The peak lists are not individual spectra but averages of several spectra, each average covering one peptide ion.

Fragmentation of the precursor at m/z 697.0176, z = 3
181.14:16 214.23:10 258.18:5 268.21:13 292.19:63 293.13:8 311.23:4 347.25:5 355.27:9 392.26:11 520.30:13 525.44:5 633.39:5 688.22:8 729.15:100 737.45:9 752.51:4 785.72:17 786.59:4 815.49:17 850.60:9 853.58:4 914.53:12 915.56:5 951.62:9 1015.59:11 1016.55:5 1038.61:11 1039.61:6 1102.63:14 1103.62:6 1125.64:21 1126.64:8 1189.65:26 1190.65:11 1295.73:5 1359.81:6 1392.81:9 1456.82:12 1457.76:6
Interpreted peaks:
y13++: 729.15
y10: 1189.65
y6: 815.49
y14++: 785.72
y9: 1102.63
b4: 520.30
y13: 1456.82
y7: 914.53
y10 isotope: 1190.65
b3: 392.26
y8: 1015.59
y9 isotope: 1103.62
y12: 1359.81
y13 isotope: 1457.76
b5: 633.39
y8 isotope: 1016.55
y7 isotope: 915.56
Candidate peptides:
1. DIYQIPGISSTVNM[Oxidation]EHIR 99%
Modified residues: oxidation on M14
Chemical formula: C90H145N25O30S
Bond coverage: 9 of 17
Stretches of unproven order: D1-Y3, G7-I8, N13-R18

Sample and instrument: The origin of the sample is Zea mays. Fragmentation by HCD. The fragment scans are low resolution (about ±0.5 m/z).